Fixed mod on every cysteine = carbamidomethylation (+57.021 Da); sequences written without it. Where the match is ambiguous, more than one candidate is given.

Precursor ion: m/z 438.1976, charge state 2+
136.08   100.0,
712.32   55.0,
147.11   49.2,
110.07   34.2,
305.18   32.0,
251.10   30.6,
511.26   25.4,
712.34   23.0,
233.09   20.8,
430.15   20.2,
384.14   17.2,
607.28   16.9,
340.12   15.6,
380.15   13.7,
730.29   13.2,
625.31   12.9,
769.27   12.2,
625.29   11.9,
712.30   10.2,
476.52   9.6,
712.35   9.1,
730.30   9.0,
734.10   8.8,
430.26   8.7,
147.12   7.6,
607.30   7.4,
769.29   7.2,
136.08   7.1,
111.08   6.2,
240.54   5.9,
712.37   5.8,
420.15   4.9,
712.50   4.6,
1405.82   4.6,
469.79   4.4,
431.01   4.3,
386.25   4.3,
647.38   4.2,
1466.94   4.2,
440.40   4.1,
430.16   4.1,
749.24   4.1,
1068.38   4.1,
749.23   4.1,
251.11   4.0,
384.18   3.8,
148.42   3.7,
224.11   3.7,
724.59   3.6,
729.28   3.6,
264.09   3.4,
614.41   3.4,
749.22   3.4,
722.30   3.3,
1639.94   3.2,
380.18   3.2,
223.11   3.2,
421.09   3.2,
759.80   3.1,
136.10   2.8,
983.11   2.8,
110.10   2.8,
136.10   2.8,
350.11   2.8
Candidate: YSDHPEK
Confidence: likely
Other possibilities: n/a
Interpreted peaks:
ion	m/z
y(1)	147.11
y(5)	625.29
y(6)	712.32
b(2)	251.10
b(6)	729.28
y(5)-H2O	607.28
b(2)-H2O	233.09
a(2)	223.11
SDH internal	340.12
immonium H	110.07
immonium Y	136.08

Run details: The origin of the sample is Homo sapiens. The proteins were cleaved with trypsin. The peptide ions were fragmented by CID.